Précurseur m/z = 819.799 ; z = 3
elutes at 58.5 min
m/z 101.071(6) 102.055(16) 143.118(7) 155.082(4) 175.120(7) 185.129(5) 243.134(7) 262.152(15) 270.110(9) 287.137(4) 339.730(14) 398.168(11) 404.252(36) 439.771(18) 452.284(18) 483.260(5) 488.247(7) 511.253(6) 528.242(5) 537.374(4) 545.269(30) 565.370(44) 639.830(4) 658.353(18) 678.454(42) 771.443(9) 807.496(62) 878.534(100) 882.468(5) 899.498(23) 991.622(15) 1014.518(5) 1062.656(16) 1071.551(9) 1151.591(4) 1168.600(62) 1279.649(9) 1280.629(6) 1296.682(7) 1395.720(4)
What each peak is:
* 175.120 = y1
* 262.152 = y2
* 488.247 = y4
* 545.269 = y5
* 658.353 = y6
* 771.443 = y7
* 899.498 = y8
* 1014.518 = y9
* 1071.551 = y10
* 1168.600 = y11
* 1395.720 = y13
* 452.284 = b1
* 565.370 = b2
* 678.454 = b3
* 807.496 = b4
* 878.534 = b5
* 991.622 = b6
* 1062.656 = b7
* 528.242 = y5-NH3
* 882.468 = y8-NH3
* 639.830 = y12-H2O 2+
* 537.374 = a2
* 155.082 = PG internal
* 185.129 = AI internal
* 243.134 = LE internal
* 270.110 = PGD internal
* 398.168 = QPGD internal
* 511.253 = PGDQL internal
* 101.071 = imm(Q)
* 102.055 = imm(E)
Candidates:
- [TMTpro]-FILEAIAVQPGDQLLGPESR (near certain)
PTMs: a TMTpro tag on the N-terminus
Elemental formula: C105[13C]7H182N26[15N]2O33

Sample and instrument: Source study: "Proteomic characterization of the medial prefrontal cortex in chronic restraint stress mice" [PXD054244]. The sample was sourced from Mus musculus. Recorded for this sample: material: medial prefrontal cortex. The digest was prepared with trypsin. Measured on Orbitrap Fusion Lumos.